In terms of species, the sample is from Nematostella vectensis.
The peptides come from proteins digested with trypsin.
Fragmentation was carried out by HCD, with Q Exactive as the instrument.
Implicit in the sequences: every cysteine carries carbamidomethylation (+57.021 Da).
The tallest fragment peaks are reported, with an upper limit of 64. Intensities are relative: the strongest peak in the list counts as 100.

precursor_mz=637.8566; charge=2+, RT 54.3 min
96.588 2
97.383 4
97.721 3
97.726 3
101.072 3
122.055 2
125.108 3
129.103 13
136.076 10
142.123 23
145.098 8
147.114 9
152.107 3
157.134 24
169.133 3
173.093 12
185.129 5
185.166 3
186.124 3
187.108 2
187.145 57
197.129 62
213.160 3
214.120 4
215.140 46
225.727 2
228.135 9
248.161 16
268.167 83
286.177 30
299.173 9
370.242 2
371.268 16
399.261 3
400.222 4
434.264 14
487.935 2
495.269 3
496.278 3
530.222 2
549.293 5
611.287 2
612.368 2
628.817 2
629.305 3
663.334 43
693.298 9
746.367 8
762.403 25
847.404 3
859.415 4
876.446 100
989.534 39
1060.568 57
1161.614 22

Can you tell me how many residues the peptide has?
12 residues long.

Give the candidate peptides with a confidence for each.
ITAINVNDSVTK 0.99

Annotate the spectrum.
147.11 (y1 +K), 248.16 (y2 +T), 434.26 (y4 +SV), 549.29 (y5 +D), 663.33 (y6 +N), 762.40 (y7 +V), 876.45 (y8 +N), 989.53 (y9 +I), 495.27 (y9++), 1060.57 (y10 +A), 1161.61 (y11 +T), 215.14 (b2 +IT), 286.18 (b3 +A), 399.26 (b4 +I), 612.37 (b6 +NV), 129.10 (y1-H2O), 859.42 (y8-NH3), 197.13 (b2-H2O), 268.17 (b3-H2O), 496.28 (b5-NH3), 187.15 (a2), 371.27 (a4), 145.10 (int TA-CO), 157.13 (int AI-CO), 173.09 (int TA), 185.13 (int AI), 186.12 (int NV-CO), 187.11 (int SV), 214.12 (int NV), 228.14 (int IN), 299.17 (int AIN), 400.22 (int TAIN)